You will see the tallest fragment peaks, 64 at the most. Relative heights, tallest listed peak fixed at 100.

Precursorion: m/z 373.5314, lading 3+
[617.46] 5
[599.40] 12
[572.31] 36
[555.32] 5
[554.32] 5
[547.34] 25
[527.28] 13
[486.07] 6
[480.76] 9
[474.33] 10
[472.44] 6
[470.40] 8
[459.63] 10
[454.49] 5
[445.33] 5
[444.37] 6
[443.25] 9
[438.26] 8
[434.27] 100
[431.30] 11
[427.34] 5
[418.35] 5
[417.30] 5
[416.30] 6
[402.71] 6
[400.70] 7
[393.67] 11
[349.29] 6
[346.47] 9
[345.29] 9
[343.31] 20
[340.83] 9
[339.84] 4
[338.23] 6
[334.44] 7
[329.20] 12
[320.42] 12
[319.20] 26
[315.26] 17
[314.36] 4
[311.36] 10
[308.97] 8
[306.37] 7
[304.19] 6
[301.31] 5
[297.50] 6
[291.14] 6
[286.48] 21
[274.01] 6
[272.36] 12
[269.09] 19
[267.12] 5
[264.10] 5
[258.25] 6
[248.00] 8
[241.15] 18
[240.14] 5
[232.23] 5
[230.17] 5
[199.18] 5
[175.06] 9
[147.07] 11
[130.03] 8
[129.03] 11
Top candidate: (+57.02)-TRQELDATK
Conf.: 0.80
Observed mass: 1117.572 Da
Peak annotations:
434.27  y4
572.31  b4
319.20  y3
547.34  y5
343.31  b5^2
315.26  b2
147.07  y1
443.25  b3
480.76  y8^2
400.70  b6^2
402.71  y7^2
554.32  b4-H2O
230.17  y2-H2O

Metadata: Organisms in this study: Mus musculus and Rattus norvegicus. Experimental condition: material: brain membrane fraction; treatment: affinity purification with anti-NRX1A; method: Orbitrap Elite, CID top10. Proteolysis: trypsin. Fragment m/z values are accurate only to about 0.5.